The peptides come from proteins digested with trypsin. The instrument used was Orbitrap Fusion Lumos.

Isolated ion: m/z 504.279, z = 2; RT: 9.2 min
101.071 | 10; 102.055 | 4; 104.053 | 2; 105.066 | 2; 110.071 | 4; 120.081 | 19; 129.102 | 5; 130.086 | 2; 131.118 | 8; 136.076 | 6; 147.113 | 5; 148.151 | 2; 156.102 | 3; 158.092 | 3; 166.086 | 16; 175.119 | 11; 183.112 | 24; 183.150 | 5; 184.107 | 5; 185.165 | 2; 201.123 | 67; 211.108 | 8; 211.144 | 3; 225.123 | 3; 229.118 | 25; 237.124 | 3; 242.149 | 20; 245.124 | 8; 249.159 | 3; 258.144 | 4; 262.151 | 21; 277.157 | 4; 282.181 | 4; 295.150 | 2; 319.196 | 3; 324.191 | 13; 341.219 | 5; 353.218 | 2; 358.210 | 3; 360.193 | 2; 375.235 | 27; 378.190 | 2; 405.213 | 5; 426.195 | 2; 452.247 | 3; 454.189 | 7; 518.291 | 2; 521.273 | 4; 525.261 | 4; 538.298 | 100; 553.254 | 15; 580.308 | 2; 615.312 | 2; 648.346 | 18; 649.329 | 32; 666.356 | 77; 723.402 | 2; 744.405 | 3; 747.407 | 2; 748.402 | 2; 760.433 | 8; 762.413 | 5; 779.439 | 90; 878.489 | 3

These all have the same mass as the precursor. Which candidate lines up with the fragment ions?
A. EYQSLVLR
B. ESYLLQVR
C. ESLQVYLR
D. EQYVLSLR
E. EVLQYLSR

(E)
For the b and y ions, the match counts are 1 for A, 1 for B, 1 for C, 2 for D and 7 for E.

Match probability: 99%
Peak annotations:
175.119	y1
262.151	y2
375.235	y3
538.298	y4
666.356	y5
779.439	y6
229.118	b2
158.092	y1-NH3
245.124	y2-NH3
358.210	y3-NH3
521.273	y4-NH3
648.346	y5-H2O
649.329	y5-NH3
762.413	y6-NH3
211.108	b2-H2O
324.191	b3-H2O
452.247	b4-H2O
615.312	b5-H2O
102.055	a1
201.123	a2
242.149	LQ internal
341.219	VLQ internal
405.213	LQY internal
101.071	imm(Q)
136.076	imm(Y)